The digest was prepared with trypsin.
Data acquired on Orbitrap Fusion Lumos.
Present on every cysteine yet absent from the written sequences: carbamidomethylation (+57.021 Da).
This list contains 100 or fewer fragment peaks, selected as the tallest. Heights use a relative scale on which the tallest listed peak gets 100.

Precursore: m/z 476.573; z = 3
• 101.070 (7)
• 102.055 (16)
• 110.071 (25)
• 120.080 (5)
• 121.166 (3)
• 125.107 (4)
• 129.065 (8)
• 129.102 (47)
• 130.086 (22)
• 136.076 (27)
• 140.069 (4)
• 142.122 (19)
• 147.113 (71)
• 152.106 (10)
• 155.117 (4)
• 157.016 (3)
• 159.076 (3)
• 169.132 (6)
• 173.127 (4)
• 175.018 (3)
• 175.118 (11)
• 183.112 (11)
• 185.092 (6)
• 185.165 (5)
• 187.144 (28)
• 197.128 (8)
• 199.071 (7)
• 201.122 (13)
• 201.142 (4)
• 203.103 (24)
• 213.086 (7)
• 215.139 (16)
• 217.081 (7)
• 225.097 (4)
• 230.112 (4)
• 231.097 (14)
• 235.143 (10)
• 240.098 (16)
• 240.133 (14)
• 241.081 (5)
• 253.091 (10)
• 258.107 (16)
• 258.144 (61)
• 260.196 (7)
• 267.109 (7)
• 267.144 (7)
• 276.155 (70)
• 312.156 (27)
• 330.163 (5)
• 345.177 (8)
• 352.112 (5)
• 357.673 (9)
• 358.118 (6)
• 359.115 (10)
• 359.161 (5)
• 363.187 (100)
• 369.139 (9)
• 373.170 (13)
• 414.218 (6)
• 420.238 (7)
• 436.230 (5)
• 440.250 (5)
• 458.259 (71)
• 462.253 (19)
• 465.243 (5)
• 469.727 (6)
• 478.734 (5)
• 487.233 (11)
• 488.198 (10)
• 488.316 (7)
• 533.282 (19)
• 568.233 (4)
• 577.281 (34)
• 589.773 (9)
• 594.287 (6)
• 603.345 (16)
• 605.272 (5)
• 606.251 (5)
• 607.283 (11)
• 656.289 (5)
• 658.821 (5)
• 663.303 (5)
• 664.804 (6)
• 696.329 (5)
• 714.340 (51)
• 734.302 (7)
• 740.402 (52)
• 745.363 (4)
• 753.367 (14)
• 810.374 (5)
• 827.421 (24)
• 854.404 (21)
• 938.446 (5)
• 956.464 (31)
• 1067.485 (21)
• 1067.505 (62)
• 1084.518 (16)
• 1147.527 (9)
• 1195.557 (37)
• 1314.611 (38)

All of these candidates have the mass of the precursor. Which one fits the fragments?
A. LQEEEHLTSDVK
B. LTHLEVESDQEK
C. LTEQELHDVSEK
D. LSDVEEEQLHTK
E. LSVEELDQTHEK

C
Compare the matched b and y ions: 3 for A, 5 for B, 15 for C, 3 for D and 4 for E.

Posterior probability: 0.99
Interpreted peaks: 101.070 = imm Q; 102.055 = imm E; 110.071 = imm H; 129.102 = y(1)-18; 130.086 = y(1)-17; 147.113 = y(1); 187.144 = a(2); 197.128 = b(2)-18; 199.071 = internal SE-18; 203.103 = internal TE-28; 213.086 = internal TE-18; 215.139 = b(2); 217.081 = internal SE; 225.097 = internal HD-28; 230.112 = internal EQ-28; 231.097 = internal TE; 240.098 = internal EQ-18; 253.091 = internal HD; 258.107 = internal EQ; 258.144 = y(2)-18; 276.155 = y(2); 345.177 = y(3)-18; 357.673 = y(6)(2+); 363.187 = y(3); 414.218 = y(7)(2+); 462.253 = y(4); 465.243 = internal LHDV; 469.727 = y(8)-18(2+); 478.734 = y(8)(2+); 488.198 = internal TEQE; 577.281 = y(5); 607.283 = y(10)(2+); 696.329 = y(6)-18; 714.340 = y(6); 827.421 = y(7); 938.446 = y(8)-18; 956.464 = y(8); 1067.505 = y(9)-17; 1084.518 = y(9); 1195.557 = y(10)-18; 1314.611 = y(11)